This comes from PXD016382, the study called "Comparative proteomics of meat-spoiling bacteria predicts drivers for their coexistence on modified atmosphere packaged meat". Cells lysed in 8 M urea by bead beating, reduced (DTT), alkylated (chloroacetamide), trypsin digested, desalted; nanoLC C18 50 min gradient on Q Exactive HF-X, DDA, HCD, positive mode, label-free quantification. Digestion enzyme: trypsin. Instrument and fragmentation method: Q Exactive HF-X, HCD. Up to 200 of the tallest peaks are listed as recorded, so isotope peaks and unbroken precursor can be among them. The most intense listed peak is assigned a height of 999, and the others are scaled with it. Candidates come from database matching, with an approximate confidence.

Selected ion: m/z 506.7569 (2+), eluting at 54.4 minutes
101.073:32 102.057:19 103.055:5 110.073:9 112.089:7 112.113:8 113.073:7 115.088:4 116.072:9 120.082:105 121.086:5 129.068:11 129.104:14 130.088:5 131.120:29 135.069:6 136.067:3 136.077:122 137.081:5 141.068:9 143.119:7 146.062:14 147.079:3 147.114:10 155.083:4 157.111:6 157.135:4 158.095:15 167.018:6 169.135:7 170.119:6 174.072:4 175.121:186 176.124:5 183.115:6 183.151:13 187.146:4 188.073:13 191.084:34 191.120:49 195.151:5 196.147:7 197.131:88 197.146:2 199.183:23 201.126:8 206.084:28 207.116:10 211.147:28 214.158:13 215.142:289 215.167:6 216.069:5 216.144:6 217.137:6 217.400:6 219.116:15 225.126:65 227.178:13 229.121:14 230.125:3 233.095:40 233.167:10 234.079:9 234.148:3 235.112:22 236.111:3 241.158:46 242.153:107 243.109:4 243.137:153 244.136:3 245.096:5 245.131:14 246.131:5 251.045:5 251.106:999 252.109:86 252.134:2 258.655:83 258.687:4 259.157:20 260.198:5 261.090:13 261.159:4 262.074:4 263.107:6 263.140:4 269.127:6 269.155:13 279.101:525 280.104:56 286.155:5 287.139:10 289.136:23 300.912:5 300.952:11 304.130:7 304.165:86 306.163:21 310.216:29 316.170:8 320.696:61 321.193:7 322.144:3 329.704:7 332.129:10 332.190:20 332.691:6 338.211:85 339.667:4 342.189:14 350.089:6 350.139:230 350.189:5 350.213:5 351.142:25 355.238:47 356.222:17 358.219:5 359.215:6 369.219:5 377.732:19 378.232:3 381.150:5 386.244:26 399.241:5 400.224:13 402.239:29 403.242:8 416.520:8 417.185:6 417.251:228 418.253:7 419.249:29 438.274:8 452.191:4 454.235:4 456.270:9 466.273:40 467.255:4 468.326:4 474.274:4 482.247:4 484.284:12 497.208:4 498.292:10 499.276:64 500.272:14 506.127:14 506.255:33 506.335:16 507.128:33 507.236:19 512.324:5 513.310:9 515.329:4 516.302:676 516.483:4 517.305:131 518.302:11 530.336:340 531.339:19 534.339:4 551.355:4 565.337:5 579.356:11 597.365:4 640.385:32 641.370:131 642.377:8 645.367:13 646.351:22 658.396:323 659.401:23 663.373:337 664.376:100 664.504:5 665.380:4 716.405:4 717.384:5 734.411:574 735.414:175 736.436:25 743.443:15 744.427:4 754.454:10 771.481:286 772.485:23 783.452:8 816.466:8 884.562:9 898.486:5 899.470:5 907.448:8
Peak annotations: 175.12 is y1, 306.16 is y2, 419.25 is y3, 516.30 is y4, 258.66 is y4^2, 663.37 is y5, 332.19 is y5^2, 734.41 is y6, 279.10 is b2, 350.14 is b3, 497.21 is b4, 157.11 is y1-H2O, 158.10 is y1-NH3, 289.14 is y2-NH3, 498.29 is y4-H2O, 499.28 is y4-NH3, 646.35 is y5-NH3, 717.38 is y6-NH3, 261.09 is b2-H2O, 332.13 is b3-H2O, 251.11 is a2, 322.14 is a3, 183.15 is internal PL-CO, 191.12 is internal AF-CO, 207.12 is internal YA-CO, 211.15 is internal PL, 217.14 is internal FP-CO, 219.12 is internal AF, 235.11 is internal YA, 245.13 is internal FP, 316.17 is internal AFP, 342.19 is internal PLM, 358.22 is internal FPL, 112.09 is R-NH3 immonium, 120.08 is F immonium, 136.08 is Y immonium, 121.09 is F immonium iso1, 137.08 is Y immonium iso1, 176.12 is y1 iso1, 252.11 is a2 iso1, 259.16 is y4^2 iso1, 280.10 is b2 iso1, 332.69 is y5^2 iso1, 351.14 is b3 iso1, 517.31 is y4 iso1, 664.38 is y5 iso1, 665.38 is y5 iso2, 735.41 is y6 iso1
Match: DYAFPLMR (prob. 0.99)
Molecular formula: C47H69N11O12S | Theoretical neutral mass: 1011.4848 Da | Mass error: +14.3 ppm | Share of listed intensity explained: 57%
Likely interfering peptide: ELLQILER, charge 2, m/z 507.31; its peaks: 243.14 is b2, 304.17 is y2, 356.22 is b3, 417.25 is y3, 484.28 is b4, 530.34 is y4, 597.37 is b5, 658.40 is y5, 771.48 is y6, 884.56 is y7